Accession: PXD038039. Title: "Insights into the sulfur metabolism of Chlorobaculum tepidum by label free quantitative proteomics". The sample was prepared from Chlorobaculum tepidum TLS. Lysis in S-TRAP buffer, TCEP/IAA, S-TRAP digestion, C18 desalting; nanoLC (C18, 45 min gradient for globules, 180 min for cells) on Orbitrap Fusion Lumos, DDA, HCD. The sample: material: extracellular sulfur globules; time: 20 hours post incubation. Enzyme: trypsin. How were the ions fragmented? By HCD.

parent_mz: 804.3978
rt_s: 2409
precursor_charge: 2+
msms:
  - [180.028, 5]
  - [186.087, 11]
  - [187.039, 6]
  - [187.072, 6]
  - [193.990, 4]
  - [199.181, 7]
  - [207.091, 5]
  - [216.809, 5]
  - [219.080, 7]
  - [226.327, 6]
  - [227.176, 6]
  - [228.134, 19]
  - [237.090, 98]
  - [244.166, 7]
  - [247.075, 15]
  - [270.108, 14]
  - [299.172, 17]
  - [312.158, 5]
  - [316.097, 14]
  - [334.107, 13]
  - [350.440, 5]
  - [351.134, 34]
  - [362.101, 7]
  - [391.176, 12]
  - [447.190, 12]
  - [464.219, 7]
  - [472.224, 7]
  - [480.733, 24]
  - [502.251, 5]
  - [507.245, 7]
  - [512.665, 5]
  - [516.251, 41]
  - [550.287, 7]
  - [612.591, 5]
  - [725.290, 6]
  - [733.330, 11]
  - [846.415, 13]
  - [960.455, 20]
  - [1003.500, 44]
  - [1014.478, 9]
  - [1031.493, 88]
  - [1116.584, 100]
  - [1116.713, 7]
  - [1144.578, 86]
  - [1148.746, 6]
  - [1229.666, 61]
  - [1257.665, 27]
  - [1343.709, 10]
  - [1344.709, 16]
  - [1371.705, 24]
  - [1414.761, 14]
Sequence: AM[Dioxidation]RPSGTLNAIINAM[Oxidation] 85%
Elemental formula: C65H114N20O23S2
Monoisotopic mass: 1606.7807 Da
Mass error: +0.2 ppm
Matched intensity: 82%
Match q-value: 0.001
Measured neutral mass: 1606.781 Da
Order taken from the database: A1-R3, P4-T7, A14-M15
Matched peaks: 237.090 y2, 351.134 y3, 464.219 y4, 391.176 b3, 733.330 b7, 846.415 b8, 960.455 b9, 480.733 b9²⁺, 1031.493 b10, 516.251 b10²⁺, 1144.578 b11, 1257.665 b12, 1371.705 b13, 219.080 y2-H2O, 334.107 y3-NH3, 447.190 y4-NH3, 507.245 b10-H2O²⁺, 1003.500 a10, 1116.584 a11, 1229.666 a12, 1343.709 a13, 186.087 int. NA, 199.181 int. II-CO, 227.176 int. II, 228.134 int. LN, 299.172 int. LNA, 1344.709 a13 M+1